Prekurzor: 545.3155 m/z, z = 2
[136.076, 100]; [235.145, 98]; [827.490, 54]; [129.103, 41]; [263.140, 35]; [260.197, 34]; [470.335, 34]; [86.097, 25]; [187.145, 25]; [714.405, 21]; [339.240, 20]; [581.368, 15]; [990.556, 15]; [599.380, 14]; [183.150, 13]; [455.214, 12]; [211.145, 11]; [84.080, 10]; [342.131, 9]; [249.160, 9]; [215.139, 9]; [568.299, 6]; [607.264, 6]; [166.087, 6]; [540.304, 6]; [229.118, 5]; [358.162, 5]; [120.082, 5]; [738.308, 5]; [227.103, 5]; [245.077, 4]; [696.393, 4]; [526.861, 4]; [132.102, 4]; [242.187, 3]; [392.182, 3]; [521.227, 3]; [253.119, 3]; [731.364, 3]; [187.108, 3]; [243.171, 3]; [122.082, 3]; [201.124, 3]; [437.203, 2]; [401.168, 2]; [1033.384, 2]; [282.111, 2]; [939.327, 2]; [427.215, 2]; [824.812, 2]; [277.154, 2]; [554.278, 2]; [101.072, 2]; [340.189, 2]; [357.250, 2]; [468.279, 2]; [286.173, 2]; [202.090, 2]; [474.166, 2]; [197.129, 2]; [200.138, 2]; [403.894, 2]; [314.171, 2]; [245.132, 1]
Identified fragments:
132.102 → y1+ +I
260.197 → y2+ +K
470.335 → y4+ +PI
599.380 → y5+ +E
714.405 → y6+ +D
827.490 → y7+ +L
990.556 → y8+ +Y
263.140 → b2+ +VY
242.187 → y2-H2O+
243.171 → y2-NH3+
581.368 → y5-H2O+
696.393 → y6-H2O+
245.132 → b2-H2O+
235.145 → a2+
183.150 → internal PI-CO
201.124 → internal LD-CO
211.145 → internal PI
227.103 → internal EP
229.118 → internal LD
245.077 → internal DE
249.160 → internal YL-CO
277.154 → internal YL
339.240 → internal PIK
340.189 → internal EPI
342.131 → internal DEP
358.162 → internal LDE
392.182 → internal YLD
455.214 → internal LDEP
521.227 → internal YLDE
84.080 → immonium K-NH3
86.097 → immonium L/I
136.076 → immonium Y
Call: VYLDEPIKI
How sure: very strong
Next best: none close
Mods: none; Theoretical neutral mass: 1088.6118 Da; Mass error: +4.3 ppm; Intensity explained: 79%; Backbone bonds with an ion: 7 of 8; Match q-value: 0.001; Source protein: Sarcolemmal membrane-associated protein (SLMAP, Q14BN4); Residues: 22-30; Protein's organism: Homo sapiens; Stretches of unproven order: P6-I7

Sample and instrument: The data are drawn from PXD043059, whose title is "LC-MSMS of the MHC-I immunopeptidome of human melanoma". The sample comes from Homo sapiens. Experimental condition: extract: MHC class I immunoprecipitated peptides. Was there a digestion step? No, the peptides were measured without protease treatment. Measurements were performed with orbitrap as the instrument.